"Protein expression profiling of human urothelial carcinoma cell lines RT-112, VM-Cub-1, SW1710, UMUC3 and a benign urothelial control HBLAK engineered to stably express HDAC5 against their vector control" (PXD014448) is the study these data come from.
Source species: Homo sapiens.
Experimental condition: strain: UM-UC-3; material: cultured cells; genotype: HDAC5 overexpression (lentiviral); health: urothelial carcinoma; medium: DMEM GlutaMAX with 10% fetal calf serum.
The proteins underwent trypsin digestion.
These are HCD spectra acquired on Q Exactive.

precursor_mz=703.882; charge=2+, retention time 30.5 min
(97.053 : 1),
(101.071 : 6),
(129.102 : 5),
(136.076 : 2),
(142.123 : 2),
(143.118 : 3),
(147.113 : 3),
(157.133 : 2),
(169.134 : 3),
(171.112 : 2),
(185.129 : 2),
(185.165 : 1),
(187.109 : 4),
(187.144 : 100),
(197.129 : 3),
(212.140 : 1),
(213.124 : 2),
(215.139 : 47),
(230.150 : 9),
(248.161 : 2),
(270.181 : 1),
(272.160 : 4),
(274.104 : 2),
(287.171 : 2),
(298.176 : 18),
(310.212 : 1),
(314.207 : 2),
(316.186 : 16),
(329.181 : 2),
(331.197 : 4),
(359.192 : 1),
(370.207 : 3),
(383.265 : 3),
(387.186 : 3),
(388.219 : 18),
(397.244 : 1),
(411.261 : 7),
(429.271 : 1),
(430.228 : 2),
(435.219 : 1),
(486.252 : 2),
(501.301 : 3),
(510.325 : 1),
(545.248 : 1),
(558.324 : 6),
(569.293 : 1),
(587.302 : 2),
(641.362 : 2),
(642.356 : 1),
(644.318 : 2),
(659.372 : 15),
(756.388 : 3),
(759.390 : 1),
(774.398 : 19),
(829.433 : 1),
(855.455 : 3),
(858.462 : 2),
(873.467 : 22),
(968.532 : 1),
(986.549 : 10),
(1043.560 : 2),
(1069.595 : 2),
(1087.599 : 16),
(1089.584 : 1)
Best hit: TLTIVDTGIGM[Carbamidomethyl]TK
Match confidence: 30%
Other contenders: TLTIVD[Carbamidomethyl]TGIGMTK 20%; TLTLVD[Carbamidomethyl]TGIGMTK 20%
Precursor neutral mass: 1405.749 Da
Marked peaks (first sequence):
129.102 y1-H2O
143.118 int(GI-CO)
147.113 y1
171.112 int(GI)
187.144 a2
197.129 b2-H2O
215.139 b2
230.150 y2-H2O
248.161 y2
272.160 int(TGI)
274.104 int(DTG)
298.176 b3-H2O
314.207 int(TIV)
316.186 b3
329.181 int(TGIG)
387.186 int(DTGI)
411.261 b4-H2O
429.271 b4
510.325 b5-H2O